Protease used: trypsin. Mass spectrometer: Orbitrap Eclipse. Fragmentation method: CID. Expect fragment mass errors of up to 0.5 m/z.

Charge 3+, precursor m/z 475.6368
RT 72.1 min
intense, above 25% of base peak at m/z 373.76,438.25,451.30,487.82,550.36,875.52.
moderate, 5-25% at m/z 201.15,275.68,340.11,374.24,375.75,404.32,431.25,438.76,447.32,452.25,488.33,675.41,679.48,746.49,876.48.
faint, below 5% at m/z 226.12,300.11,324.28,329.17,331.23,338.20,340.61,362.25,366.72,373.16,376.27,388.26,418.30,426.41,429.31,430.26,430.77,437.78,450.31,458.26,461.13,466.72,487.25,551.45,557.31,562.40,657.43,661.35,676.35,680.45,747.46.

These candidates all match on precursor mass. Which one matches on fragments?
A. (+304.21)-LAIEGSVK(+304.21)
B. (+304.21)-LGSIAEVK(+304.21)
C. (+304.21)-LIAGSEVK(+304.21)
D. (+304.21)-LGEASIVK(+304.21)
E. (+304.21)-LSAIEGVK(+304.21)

It's B: (+304.21)-LGSIAEVK(+304.21). b and y ions matched to peaks: 6 for A, 12 for B, 10 for C, 8 for D and 7 for E.

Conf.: near certain, 99%
Peak identities: 275.68 (y2++), 329.17 (b4-H2O++), 338.20 (b4++), 373.76 (b5++), 375.75 (y4++), 418.30 (b1), 438.25 (b6++), 447.32 (a2), 451.30 (y1), 452.25 (y1 13C), 487.82 (b7++), 550.36 (y2), 551.45 (y2 13C), 562.40 (b3), 675.41 (b4), 676.35 (b4 13C), 679.48 (y3), 680.45 (y3 13C), 746.49 (b5), 747.46 (b5 13C), 875.52 (b6), 876.48 (b6 13C)